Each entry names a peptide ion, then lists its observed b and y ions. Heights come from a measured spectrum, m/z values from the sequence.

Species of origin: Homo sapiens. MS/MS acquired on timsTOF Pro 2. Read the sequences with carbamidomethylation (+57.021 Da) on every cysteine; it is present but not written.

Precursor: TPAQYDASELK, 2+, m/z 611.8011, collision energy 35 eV
199.108 | 8 b2
260.197 | 20 y2
270.145 | 33 b3
389.239 | 34 y3
398.203 | 11 b4
476.271 | 22 y4
547.309 | 26 y5
561.267 | 13 b5
662.336 | 30 y6
676.294 | 7 b6
747.331 | 7 b7
825.399 | 100 y7
834.363 | 15 b8
953.457 | 9 y8
963.405 | 8 b9
1024.495 | 22 y9
1076.490 | 9 b10
1121.547 | 10 y10

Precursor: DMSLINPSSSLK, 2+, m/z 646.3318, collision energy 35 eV
247.075 | 78 b2
334.107 | 72 b3
618.346 | 71 y6
732.389 | 100 y7
1045.589 | 71 y10

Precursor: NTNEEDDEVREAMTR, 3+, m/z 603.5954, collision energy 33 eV
407.207 | 44 y3
431.732 | 84 y7++
553.767 | 57 y9++
607.287 | 56 y5
611.280 | 100 y10++
675.801 | 46 y11++
740.323 | 68 y12++
797.344 | 53 y13++

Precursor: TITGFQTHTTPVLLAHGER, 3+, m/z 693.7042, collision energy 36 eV
285.143 | 33 y5++
316.187 | 2 b3
361.183 | 35 y3
373.208 | 20 b4
398.227 | 46 y7++
496.288 | 28 y9++
498.242 | 100 y4
569.279 | 41 y5
597.336 | 19 y11++
665.865 | 35 y12++
682.363 | 34 y6
716.389 | 25 y13++
780.418 | 14 y14++
795.447 | 63 y7
882.463 | 26 y16++
894.516 | 18 y8
932.987 | 62 y17++
987.489 | 7 b9
989.529 | 12 y18++
991.568 | 15 y9
1088.537 | 17 b10
1092.616 | 17 y10
1193.664 | 11 y11
1284.658 | 5 b12
1330.723 | 7 y12
1397.742 | 2 b13
1431.770 | 7 y13
1510.826 | 11 b14

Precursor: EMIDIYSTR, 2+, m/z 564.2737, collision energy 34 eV
261.090 | 53 b2
363.199 | 76 y3
526.262 | 100 y4
639.346 | 87 y5
754.373 | 90 y6
765.349 | 18 b6
867.457 | 64 y7
998.498 | 29 y8

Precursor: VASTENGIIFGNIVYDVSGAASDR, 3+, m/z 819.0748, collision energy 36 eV
290.146 | 56 y2
332.156 | 25 y7++
359.193 | 29 b4
377.178 | 33 y3
448.215 | 44 y4
488.235 | 16 b5
519.252 | 42 y5
576.274 | 46 y6
602.278 | 15 b6
659.299 | 30 b7
663.306 | 100 y7
712.344 | 21 y14++
762.374 | 29 y8
772.384 | 17 b8
877.401 | 21 y9
885.468 | 11 b9
1032.536 | 15 b10
1040.464 | 12 y10
1089.557 | 20 b11
1139.533 | 30 y11
1203.600 | 23 b12
1316.684 | 11 b13
1415.753 | 3 b14
1693.843 | 9 b16